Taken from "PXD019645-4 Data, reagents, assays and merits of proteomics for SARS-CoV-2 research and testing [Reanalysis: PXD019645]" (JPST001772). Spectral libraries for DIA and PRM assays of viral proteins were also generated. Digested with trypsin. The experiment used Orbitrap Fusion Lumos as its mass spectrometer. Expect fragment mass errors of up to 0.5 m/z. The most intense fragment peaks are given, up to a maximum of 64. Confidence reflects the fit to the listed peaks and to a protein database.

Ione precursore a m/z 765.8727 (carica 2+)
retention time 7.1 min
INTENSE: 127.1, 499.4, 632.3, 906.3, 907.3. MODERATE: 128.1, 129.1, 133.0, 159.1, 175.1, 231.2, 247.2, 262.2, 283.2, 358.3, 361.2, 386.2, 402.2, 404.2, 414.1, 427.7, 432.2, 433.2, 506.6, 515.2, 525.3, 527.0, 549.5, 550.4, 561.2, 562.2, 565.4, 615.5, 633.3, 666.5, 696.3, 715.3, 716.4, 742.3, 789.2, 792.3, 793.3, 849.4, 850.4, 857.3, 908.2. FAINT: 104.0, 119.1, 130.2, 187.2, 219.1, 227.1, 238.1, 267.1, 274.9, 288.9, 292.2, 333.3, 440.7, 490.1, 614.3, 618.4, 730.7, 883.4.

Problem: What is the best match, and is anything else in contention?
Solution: AGAWC[+57.0215]KDPLQAADK
Reliability: 99%

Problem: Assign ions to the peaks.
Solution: y2 = 262.2, y3 = 333.3, y4 = 404.2, y7 = 742.3, y8 = 857.3, y11++ = 666.5, y13++ = 730.7, b2 = 129.1, b4 = 386.2, b7 = 789.2, y5-NH3 = 515.2, a4 = 358.3, imm W = 159.1

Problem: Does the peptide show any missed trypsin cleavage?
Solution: 1, located after K6.

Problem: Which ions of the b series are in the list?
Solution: b2, b4 and b7.

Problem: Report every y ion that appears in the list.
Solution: y2, y3, y4, y7, y8, y11 and y13.

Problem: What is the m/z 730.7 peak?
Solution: m/z 730.7 is labelled y13++, which refers to the last 13 residues (GAWCKDPLQAADK), charge 2+.